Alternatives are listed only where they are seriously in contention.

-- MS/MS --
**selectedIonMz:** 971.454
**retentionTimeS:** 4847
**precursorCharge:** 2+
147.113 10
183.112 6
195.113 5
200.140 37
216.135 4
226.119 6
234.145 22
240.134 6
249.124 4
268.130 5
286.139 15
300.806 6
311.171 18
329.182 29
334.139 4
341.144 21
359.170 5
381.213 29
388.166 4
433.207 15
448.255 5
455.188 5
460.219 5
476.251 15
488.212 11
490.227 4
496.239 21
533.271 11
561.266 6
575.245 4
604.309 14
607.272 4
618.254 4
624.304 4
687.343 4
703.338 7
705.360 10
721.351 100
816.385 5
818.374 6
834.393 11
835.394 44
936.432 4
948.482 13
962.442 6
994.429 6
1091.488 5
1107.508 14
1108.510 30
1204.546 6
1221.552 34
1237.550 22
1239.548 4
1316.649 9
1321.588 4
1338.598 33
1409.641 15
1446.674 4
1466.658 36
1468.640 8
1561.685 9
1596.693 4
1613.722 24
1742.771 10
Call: AKEFGATEC[Carbamidomethyl]INPQDFSK (99%)
Molecular formula: C84H128N22O29S
Bonds covered: 15 of 16
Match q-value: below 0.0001
Order taken from the database: A1-K2
Assigned peaks:
mz,ion
721.351,y6
835.394,y7
200.140,b2
1466.658,y13
1221.552,b11
1338.598,y11
1108.510,y9
329.182,b3
381.213,y3
1613.722,y14
234.145,y2
1237.550,y10
496.239,y4
341.144,PQD internal
311.171,b3-H2O
1409.641,y12
476.251,b4
604.309,b6
1107.508,b10
948.482,y8
488.212,PQDF internal
533.271,b5
834.393,b8
705.360,b7
1742.771,y15
147.113,y1
1561.685,b14
703.338,y6-H2O
994.429,b9
818.374,y7-NH3
962.442,parent-H2O²⁺
226.119,PQ internal
183.112,b2-NH3
448.255,a4
1091.488,y9-NH3
455.188,NPQD internal
816.385,b8-H2O
575.245,PQDFS internal
216.135,y2-H2O
388.166,C[Carbamidomethyl]IN internal
607.272,y5-NH3
687.343,b7-H2O
624.304,y5
1446.674,b13
334.139,EFG internal
1596.693,y14-NH3

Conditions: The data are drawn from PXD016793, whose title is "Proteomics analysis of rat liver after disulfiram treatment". organism=Rattus norvegicus. Experimental condition: strain: Sprague-Dawley; material: liver; treatment: disulfiram; dose: 100 mg/kg body weight; medium: standard diet; time: 12 weeks. The protease here was trypsin. Instrument: Q Exactive (fragmentation by HCD).